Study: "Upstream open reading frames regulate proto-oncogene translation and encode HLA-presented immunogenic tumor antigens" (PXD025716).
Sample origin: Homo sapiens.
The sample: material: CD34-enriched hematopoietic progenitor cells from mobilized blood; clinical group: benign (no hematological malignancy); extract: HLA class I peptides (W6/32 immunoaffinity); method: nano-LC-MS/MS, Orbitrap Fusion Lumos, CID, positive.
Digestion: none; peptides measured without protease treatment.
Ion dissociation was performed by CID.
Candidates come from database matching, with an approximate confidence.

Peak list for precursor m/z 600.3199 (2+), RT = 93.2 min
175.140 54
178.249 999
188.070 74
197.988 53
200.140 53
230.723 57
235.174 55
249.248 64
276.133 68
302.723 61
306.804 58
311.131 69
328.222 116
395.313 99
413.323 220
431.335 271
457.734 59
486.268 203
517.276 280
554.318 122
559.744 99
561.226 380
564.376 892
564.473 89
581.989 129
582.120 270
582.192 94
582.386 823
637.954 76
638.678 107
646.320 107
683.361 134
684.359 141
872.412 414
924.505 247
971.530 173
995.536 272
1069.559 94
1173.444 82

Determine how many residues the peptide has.
Number of residues: 10.

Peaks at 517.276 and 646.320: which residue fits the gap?
The residue mass of glutamate (E) is 129.043, which matches the gap of 129.044.

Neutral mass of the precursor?
The expression (m/z − 1.00728) × 2 evaluates to 1198.625 Da.

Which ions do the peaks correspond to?
276.133: y2 +AW | 517.276: y4 +LQ | 646.320: y5 +E | 872.412: y7 +PE | 328.222: b3 +TIL | 554.318: b5 +PE | 683.361: b6 +E | 924.505: b8 +LQ | 995.536: b9 +A

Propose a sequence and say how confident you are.
TILPEELQAW (confident)

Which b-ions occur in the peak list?
b3, b5, b6, b8 and b9.

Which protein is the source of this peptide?
Zinc finger protein 394 (ZNF394, Q53GI3), residues 114 to 123; number of other genes with the same peptide: 3.

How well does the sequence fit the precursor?
Expected m/z 600.3190; deviation +1.5 ppm.